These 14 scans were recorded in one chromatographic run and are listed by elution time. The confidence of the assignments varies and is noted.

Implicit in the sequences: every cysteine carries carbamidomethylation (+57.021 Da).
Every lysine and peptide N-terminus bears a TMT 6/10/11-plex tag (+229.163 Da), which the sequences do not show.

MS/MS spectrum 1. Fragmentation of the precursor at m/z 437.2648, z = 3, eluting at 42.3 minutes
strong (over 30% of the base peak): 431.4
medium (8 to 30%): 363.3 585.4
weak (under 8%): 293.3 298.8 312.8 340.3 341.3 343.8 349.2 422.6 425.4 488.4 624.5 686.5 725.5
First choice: VASHTPSLLR
Reliability: 90%
Competing matches: none in contention
PTMs: only the fixed ones | Formula: C55[13C]4H101N16[15N]O16 | Intensity explained: 90% | Cleavages seen: 3 of 9 | Organism: Homo sapiens
Fragment matches:
m/z 293.3: y5(2+)
m/z 312.8: b4(2+)
m/z 363.3: b5(2+)
m/z 431.4: precursor-18(3+)
m/z 488.4: y4
m/z 585.4: y5
m/z 624.5: b4
m/z 686.5: y6
m/z 725.5: b5

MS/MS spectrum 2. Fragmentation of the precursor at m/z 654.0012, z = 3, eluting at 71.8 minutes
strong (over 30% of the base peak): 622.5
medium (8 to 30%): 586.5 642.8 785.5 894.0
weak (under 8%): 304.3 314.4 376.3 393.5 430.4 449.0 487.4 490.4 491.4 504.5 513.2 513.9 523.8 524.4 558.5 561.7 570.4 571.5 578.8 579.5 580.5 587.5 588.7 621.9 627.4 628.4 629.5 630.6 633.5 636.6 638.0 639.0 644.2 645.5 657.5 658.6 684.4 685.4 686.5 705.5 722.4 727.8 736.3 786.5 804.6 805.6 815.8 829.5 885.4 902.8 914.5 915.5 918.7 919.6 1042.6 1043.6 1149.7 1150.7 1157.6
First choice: TVGVAFNQETGHWER
Reliability: 99%
Competing matches: none in contention
PTMs: only the fixed ones | Formula: C84[13C]4H131N24[15N]O26 | Intensity explained: 27% | Cleavages seen: 10 of 14 | Organism: Homo sapiens
Fragment matches:
m/z 487.4: b3
m/z 490.4: y3
m/z 491.4: y3 13C
m/z 558.5: a4
m/z 586.5: b4
m/z 587.5: b4 13C
m/z 627.4: y4
m/z 628.4: y4 13C
m/z 639.0: b10(2+)
m/z 657.5: b5
m/z 684.4: y5
m/z 685.4: y5 13C
m/z 785.5: y6
m/z 804.6: b6
m/z 914.5: y7
m/z 918.7: b7
m/z 1042.6: y8

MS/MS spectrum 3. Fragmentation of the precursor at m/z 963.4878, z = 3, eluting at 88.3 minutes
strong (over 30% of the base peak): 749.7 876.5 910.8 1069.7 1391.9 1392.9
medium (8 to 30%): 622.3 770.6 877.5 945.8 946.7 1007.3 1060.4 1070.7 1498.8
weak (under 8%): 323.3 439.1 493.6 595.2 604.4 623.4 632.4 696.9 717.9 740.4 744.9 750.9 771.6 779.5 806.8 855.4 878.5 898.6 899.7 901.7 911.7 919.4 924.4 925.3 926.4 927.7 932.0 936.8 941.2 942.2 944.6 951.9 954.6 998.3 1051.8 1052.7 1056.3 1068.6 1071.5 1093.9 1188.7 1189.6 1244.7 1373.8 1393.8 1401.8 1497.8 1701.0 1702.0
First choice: ATLGPTPTTPPQPPDPSQPPPGPM[Oxidation]QH
Reliability: 60%
Competing matches: something unlisted (confidence 40%)
Fragment matches:
m/z 740.4: y14-18(2+)
m/z 749.7: y14(2+)
m/z 770.6: b6
m/z 771.6: b6 13C
m/z 779.5: y7
m/z 876.5: y8
m/z 877.5: y8 13C
m/z 899.7: b16(2+)
m/z 910.8: y17(2+)
m/z 998.3: b18-18(2+)
m/z 1007.3: b18(2+)
m/z 1060.4: y20(2+)
m/z 1069.7: b9
m/z 1070.7: b9 13C
m/z 1188.7: y11
m/z 1391.9: b12
m/z 1392.9: b12 13C
m/z 1497.8: y14
m/z 1701.0: b15
m/z 1702.0: b15 13C

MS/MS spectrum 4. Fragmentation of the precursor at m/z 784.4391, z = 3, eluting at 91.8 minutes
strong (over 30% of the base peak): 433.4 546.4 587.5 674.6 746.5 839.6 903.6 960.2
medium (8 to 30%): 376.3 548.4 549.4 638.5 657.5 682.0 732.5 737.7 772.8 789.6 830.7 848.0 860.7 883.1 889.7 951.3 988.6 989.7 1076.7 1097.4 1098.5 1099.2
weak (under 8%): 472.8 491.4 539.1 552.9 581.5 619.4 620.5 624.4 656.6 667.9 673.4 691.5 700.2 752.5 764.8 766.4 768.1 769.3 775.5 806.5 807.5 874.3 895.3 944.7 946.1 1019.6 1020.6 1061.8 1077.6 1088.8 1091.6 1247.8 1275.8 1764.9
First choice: KPLFCGNSEADQLGK
Reliability: 99%
Competing matches: none in contention
PTMs: only the fixed ones | Formula: C95[13C]12H174N23[15N]3O30S | Intensity explained: 73% | Cleavages seen: 12 of 14 | Organism: Homo sapiens
Fragment matches:
m/z 376.3: y1
m/z 433.4: y2
m/z 472.8: b4(2+)
m/z 539.1: y8(2+)
m/z 546.4: y3
m/z 552.9: b5(2+)
m/z 581.5: b6(2+)
m/z 587.5: b1
m/z 624.4: y10(2+)
m/z 638.5: b7(2+)
m/z 657.5: y4-17
m/z 674.6: y4
m/z 682.0: b8(2+)
m/z 737.7: b9-18(2+)
m/z 746.5: b9(2+)
m/z 789.6: y5
m/z 830.7: b11-18(2+)
m/z 839.6: b11(2+)
m/z 860.7: y6
m/z 883.1: y14(2+)
m/z 903.6: b12(2+)
m/z 944.7: b4
m/z 951.3: b13-18(2+)
m/z 960.2: b13(2+)
m/z 988.6: b14(2+)
m/z 989.7: y7
m/z 1076.7: y8
m/z 1077.6: y8 13C
m/z 1247.8: y10
m/z 1275.8: b7
m/z 1764.9: y14

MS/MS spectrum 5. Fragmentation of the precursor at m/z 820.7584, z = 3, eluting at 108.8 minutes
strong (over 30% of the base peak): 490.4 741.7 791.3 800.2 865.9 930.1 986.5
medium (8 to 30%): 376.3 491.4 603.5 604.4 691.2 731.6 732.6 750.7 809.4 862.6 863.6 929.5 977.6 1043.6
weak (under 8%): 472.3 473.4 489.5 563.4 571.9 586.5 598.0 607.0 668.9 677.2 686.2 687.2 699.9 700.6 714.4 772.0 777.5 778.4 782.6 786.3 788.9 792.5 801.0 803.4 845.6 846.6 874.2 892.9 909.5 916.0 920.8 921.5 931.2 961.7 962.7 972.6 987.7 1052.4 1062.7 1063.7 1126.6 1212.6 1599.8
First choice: GIHENETDSWTVMQINK
Reliability: 99%
Competing matches: none in contention
PTMs: only the fixed ones | Formula: C101[13C]8H172N26[15N]2O34S | Intensity explained: 71% | Cleavages seen: 10 of 16 | Organism: Homo sapiens
Fragment matches:
m/z 376.3: y1
m/z 472.3: y2-18
m/z 473.4: y2-17
m/z 490.4: y2
m/z 491.4: y2 13C
m/z 563.4: b8(2+)
m/z 586.5: y3-17
m/z 603.5: y3
m/z 604.4: y3 13C
m/z 607.0: b9(2+)
m/z 691.2: b10-18(2+)
m/z 699.9: b10(2+)
m/z 731.6: y4
m/z 732.6: y4 13C
m/z 741.7: b11-18(2+)
m/z 750.7: b11(2+)
m/z 791.3: b12-18(2+) or b12-17(2+)
m/z 800.2: b12(2+)
m/z 845.6: y5-17
m/z 846.6: y5-17 13C
m/z 862.6: y5
m/z 863.6: y5 13C
m/z 865.9: b13(2+)
m/z 909.5: b6
m/z 929.5: b14(2+)
m/z 961.7: y6
m/z 986.5: b15(2+)
m/z 1062.7: y7
m/z 1063.7: y7 13C
m/z 1212.6: b9

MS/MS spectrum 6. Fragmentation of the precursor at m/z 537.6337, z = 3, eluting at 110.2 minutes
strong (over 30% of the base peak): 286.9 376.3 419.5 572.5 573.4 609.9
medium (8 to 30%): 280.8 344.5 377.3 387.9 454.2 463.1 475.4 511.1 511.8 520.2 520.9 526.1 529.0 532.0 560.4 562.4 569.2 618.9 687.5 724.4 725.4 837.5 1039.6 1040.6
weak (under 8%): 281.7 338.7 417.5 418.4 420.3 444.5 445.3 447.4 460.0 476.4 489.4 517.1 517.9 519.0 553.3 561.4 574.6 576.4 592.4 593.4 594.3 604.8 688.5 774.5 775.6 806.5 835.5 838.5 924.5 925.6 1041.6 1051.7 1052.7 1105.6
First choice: AYEMLSDPVK
Reliability: 99%
Competing matches: none in contention
PTMs: only the fixed ones | Formula: C67[13C]8H121N13[15N]2O21S | Intensity explained: 57% | Cleavages seen: 7 of 9 | Organism: Homo sapiens
Fragment matches:
m/z 286.9: y3(2+)
m/z 344.5: y4(2+)
m/z 376.3: y1
m/z 377.3: y1 13C
m/z 387.9: y5(2+)
m/z 419.5: b5(2+)
m/z 444.5: y6(2+)
m/z 463.1: b6(2+)
m/z 475.4: y2
m/z 520.2: b7(2+)
m/z 532.0: precursor-18(3+)
m/z 569.2: b8(2+)
m/z 572.5: y3
m/z 593.4: b3
m/z 687.5: y4
m/z 724.4: b4
m/z 774.5: y5
m/z 837.5: b5
m/z 924.5: b6
m/z 1039.6: b7

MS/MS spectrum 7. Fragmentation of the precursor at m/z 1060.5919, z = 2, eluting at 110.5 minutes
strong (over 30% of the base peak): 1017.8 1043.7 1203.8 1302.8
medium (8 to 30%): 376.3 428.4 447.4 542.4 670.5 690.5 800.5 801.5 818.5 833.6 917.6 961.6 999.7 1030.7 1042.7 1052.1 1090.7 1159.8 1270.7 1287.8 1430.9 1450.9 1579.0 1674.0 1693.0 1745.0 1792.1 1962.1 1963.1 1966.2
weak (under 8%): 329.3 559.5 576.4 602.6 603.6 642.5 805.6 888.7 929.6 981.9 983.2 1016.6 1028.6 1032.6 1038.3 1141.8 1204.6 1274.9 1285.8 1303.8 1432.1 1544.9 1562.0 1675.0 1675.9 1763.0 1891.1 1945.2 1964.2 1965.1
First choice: VVNQYQELVQNEAK
Reliability: 99%
Competing matches: none in contention
PTMs: only the fixed ones | Formula: C88[13C]8H156N22[15N]2O29 | Intensity explained: 61% | Cleavages seen: 13 of 13 | Organism: Homo sapiens
Fragment matches:
m/z 329.3: b1
m/z 376.3: y1
m/z 428.4: b2
m/z 447.4: y2
m/z 542.4: b3
m/z 559.5: y3-17
m/z 576.4: y3
m/z 642.5: a4
m/z 670.5: b4
m/z 690.5: y4
m/z 800.5: y5-18
m/z 801.5: y5-17
m/z 805.6: a5
m/z 818.5: y5
m/z 833.6: b5
m/z 917.6: y6
m/z 961.6: b6
m/z 1030.7: y7
m/z 1090.7: b7
m/z 1141.8: y8-18
m/z 1159.8: y8
m/z 1203.8: b8
m/z 1204.6: b8 13C
m/z 1270.7: y9-17
m/z 1274.9: a9
m/z 1285.8: b9-17
m/z 1287.8: y9
m/z 1302.8: b9
m/z 1303.8: b9 13C
m/z 1430.9: b10
m/z 1432.1: b10 13C
m/z 1450.9: y10
m/z 1544.9: b11
m/z 1562.0: y11-17
m/z 1579.0: y11
m/z 1674.0: b12
m/z 1675.9: y12-17
m/z 1693.0: y12
m/z 1745.0: b13
m/z 1792.1: y13

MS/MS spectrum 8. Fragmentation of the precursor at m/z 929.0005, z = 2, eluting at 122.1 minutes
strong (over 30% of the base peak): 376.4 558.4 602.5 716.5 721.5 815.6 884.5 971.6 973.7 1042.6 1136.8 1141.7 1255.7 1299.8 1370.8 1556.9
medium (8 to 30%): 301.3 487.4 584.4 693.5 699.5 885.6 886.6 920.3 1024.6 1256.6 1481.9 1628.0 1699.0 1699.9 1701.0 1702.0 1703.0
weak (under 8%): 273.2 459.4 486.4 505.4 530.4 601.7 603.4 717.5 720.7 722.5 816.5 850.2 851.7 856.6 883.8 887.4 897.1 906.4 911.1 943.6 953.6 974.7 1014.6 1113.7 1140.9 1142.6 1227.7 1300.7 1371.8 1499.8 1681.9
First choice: AWAYYSAVNPEK
Reliability: 99%
Competing matches: none in contention
PTMs: only the fixed ones | Formula: C82[13C]8H131N17[15N]2O23 | Intensity explained: 90% | Cleavages seen: 11 of 11 | Organism: Homo sapiens
Fragment matches:
m/z 273.2: a1
m/z 301.3: b1
m/z 376.4: y1
m/z 459.4: a2
m/z 487.4: b2
m/z 505.4: y2
m/z 530.4: a3
m/z 558.4: b3
m/z 584.4: y3-18
m/z 602.5: y3
m/z 603.4: y3 13C
m/z 693.5: a4
m/z 699.5: y4-17
m/z 716.5: y4
m/z 717.5: y4 13C
m/z 721.5: b4
m/z 722.5: b4 13C
m/z 815.6: y5
m/z 816.5: y5 13C
m/z 856.6: a5
m/z 884.5: b5
m/z 885.6: b5 13C
m/z 886.6: y6
m/z 920.3: precursor-18(2+)
m/z 943.6: a6
m/z 953.6: b6-18
m/z 971.6: b6
m/z 973.7: y7
m/z 974.7: y7 13C
m/z 1014.6: a7
m/z 1024.6: b7-18
m/z 1042.6: b7
m/z 1113.7: a8
m/z 1136.8: y8
m/z 1141.7: b8
m/z 1142.6: b8 13C
m/z 1227.7: a9
m/z 1255.7: b9
m/z 1256.6: b9 13C
m/z 1299.8: y9
m/z 1300.7: y9 13C
m/z 1370.8: y10
m/z 1371.8: y10 13C
m/z 1481.9: b11
m/z 1556.9: y11

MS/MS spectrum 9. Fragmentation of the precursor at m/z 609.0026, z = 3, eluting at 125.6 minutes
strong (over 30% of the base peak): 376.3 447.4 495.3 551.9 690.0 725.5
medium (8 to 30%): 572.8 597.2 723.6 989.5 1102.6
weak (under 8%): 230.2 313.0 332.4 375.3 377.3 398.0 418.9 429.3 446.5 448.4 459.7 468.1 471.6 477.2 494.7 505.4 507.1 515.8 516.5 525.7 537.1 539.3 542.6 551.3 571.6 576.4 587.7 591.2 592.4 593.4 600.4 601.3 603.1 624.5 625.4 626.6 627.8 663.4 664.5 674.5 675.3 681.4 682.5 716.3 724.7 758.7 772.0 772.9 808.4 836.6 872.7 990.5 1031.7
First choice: CEGGVDAALLYAK
Reliability: 99%
Competing matches: none in contention
PTMs: only the fixed ones | Formula: C75[13C]8H135N17[15N]2O24S | Intensity explained: 79% | Cleavages seen: 6 of 12 | Organism: Homo sapiens
Fragment matches:
m/z 376.3: y1
m/z 377.3: y1 13C
m/z 429.3: y2-18
m/z 447.4: y2
m/z 448.4: y2 13C
m/z 495.3: b8(2+)
m/z 551.9: b9(2+)
m/z 576.4: b3
m/z 592.4: y3-18
m/z 593.4: y3-18 13C
m/z 597.2: y9(2+)
m/z 690.0: b11(2+)
m/z 723.6: y4
m/z 724.7: y4 13C
m/z 725.5: b12(2+)
m/z 989.5: b8
m/z 990.5: b8 13C
m/z 1102.6: b9

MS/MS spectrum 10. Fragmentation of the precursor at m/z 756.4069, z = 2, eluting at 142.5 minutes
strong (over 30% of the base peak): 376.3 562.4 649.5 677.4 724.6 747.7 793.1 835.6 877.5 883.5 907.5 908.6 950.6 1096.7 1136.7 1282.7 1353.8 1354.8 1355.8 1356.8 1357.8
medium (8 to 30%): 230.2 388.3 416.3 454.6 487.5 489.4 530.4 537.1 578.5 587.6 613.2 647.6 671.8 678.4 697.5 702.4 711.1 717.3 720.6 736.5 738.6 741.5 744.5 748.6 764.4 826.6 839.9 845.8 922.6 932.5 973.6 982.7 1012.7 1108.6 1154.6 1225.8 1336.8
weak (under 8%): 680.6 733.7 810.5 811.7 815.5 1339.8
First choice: GENFSWWK
Reliability: 99%
Competing matches: none in contention
PTMs: only the fixed ones | Formula: C67[13C]8H104N14[15N]2O17 | Intensity explained: 38% | Cleavages seen: 7 of 7 | Organism: Homo sapiens
Fragment matches:
m/z 376.3: y1
m/z 388.3: a2
m/z 416.3: b2
m/z 530.4: b3
m/z 562.4: y2
m/z 677.4: b4
m/z 678.4: b4 13C
m/z 736.5: a5
m/z 747.7: precursor-18(2+)
m/z 764.4: b5
m/z 835.6: y4
m/z 922.6: a6
m/z 932.5: b6-18
m/z 950.6: b6
m/z 982.7: y5
m/z 1096.7: y6
m/z 1136.7: b7
m/z 1225.8: y7

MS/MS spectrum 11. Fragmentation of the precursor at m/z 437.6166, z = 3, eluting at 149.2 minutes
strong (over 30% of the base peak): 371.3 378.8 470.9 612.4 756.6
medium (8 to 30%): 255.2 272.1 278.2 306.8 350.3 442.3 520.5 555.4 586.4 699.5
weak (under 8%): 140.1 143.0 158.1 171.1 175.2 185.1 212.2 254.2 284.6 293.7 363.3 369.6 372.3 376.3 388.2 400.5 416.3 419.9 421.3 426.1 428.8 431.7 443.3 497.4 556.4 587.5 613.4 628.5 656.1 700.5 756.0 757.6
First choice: ALTALGLAVPR
Reliability: 99%
Competing matches: none in contention
PTMs: only the fixed ones | Formula: C57[13C]4H108N15[15N]O15 | Intensity explained: 92% | Cleavages seen: 7 of 10 | Organism: Homo sapiens
Fragment matches:
m/z 175.2: y1
m/z 255.2: y2-17
m/z 272.1: y2
m/z 278.2: y5(2+)
m/z 306.8: y6(2+)
m/z 350.3: b5(2+)
m/z 363.3: y7(2+)
m/z 371.3: y3
m/z 372.3: y3 13C
m/z 378.8: b6(2+)
m/z 431.7: precursor-18(3+)
m/z 442.3: y4
m/z 443.3: y4 13C
m/z 470.9: b8(2+)
m/z 520.5: b9(2+)
m/z 555.4: y5
m/z 556.4: y5 13C
m/z 586.4: b4
m/z 587.5: b4 13C
m/z 612.4: y6
m/z 613.4: y6 13C
m/z 699.5: b5
m/z 700.5: b5 13C
m/z 756.6: b6
m/z 757.6: b6 13C

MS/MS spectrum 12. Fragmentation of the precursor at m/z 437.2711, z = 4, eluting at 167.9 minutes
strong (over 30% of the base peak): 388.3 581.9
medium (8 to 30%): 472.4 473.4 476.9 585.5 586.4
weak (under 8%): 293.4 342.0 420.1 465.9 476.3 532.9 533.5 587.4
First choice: ELLPLIYHHLLR
Reliability: 90%
Competing matches: none in contention
PTMs: only the fixed ones | Formula: C81[13C]4H137N20[15N]O18 | Intensity explained: 60% | Cleavages seen: 4 of 11 | Organism: Homo sapiens
Fragment matches:
m/z 388.3: y9(3+)
m/z 472.4: b2
m/z 473.4: b2 13C
m/z 476.3: y7(2+)
m/z 532.9: y8(2+)
m/z 585.5: b3
m/z 586.4: b3 13C

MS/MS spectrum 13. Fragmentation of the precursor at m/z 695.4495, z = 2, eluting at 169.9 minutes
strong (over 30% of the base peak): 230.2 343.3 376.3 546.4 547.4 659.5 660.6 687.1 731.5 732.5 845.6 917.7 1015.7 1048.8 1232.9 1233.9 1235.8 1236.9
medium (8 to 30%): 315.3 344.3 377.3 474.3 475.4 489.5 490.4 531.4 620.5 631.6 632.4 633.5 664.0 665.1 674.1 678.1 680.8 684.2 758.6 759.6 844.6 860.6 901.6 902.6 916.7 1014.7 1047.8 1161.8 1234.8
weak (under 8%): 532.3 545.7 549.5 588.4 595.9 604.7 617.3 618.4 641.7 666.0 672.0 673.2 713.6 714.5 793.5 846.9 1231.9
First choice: IMGTVLGIK
Reliability: 99%
Competing matches: none in contention
PTMs: only the fixed ones | Formula: C58[13C]8H118N12[15N]2O15S | Intensity explained: 33% | Cleavages seen: 8 of 8 | Organism: Homo sapiens
Fragment matches:
m/z 315.3: a1
m/z 343.3: b1
m/z 376.3: y1
m/z 377.3: y1 13C
m/z 474.3: b2
m/z 489.5: y2
m/z 531.4: b3
m/z 532.3: b3 13C
m/z 546.4: y3
m/z 632.4: b4
m/z 659.5: y4
m/z 713.6: b5-18
m/z 714.5: b5-17
m/z 731.5: b5
m/z 758.6: y5
m/z 844.6: b6
m/z 901.6: b7
m/z 916.7: y7
m/z 1014.7: b8
m/z 1047.8: y8

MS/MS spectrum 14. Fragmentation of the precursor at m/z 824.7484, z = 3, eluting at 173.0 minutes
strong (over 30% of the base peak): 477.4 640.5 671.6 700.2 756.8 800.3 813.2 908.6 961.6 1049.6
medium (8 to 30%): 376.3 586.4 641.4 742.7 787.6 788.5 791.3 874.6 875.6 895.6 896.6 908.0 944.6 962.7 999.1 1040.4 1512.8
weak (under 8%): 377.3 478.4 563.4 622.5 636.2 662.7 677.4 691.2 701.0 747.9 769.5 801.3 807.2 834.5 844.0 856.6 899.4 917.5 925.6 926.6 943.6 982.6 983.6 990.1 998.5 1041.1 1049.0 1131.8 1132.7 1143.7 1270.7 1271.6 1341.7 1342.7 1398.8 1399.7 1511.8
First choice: FGENFASCQAGISSFYTK
Reliability: 99%
Competing matches: none in contention
PTMs: only the fixed ones | Formula: C106[13C]8H168N24[15N]2O33S | Intensity explained: 69% | Cleavages seen: 13 of 17 | Organism: Homo sapiens
Fragment matches:
m/z 376.3: y1
m/z 477.4: y2
m/z 478.4: y2 13C
m/z 563.4: b3
m/z 622.5: y3-18
m/z 640.5: y3
m/z 641.4: y3 13C
m/z 671.6: b10(2+)
m/z 677.4: b4
m/z 700.2: b11(2+)
m/z 756.8: b12(2+)
m/z 769.5: y4-18
m/z 787.6: y4
m/z 788.5: y4 13C
m/z 791.3: b13-18(2+)
m/z 800.3: b13(2+)
m/z 834.5: b14-18(2+)
m/z 856.6: y5-18
m/z 874.6: y5
m/z 875.6: y5 13C
m/z 895.6: b6
m/z 896.6: b6 13C
m/z 908.0: b15-18(2+)
m/z 943.6: y6-18
m/z 944.6: y6-17
m/z 961.6: y6
m/z 962.7: y6 13C
m/z 982.6: b7
m/z 998.5: b16(2+)
m/z 1040.4: b17-18(2+) or y17-17(2+)
m/z 1131.8: y8
m/z 1270.7: b9
m/z 1271.6: b9 13C
m/z 1341.7: b10
m/z 1398.8: b11
m/z 1511.8: b12

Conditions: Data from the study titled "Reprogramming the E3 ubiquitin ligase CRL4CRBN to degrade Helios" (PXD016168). Sample origin: Homo sapiens. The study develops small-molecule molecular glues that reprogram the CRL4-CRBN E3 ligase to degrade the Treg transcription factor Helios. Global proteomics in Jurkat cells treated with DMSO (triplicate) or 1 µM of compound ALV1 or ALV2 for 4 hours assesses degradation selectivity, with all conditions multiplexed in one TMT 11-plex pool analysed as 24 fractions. Sample details: run type: fraction series; strain: Jurkat; material: cells; health: T-cell acute lymphoblastic leukemia cell line; time: 4 hours; tmt channels: vehicle (DMSO) x3, ALV1 1 µM, ALV2 1 µM; fraction: 18. Digest: trypsin. MS instrument: Orbitrap Fusion Lumos | fragmentation: CID. Low-resolution MS/MS; allow 0.5 m/z on fragment masses.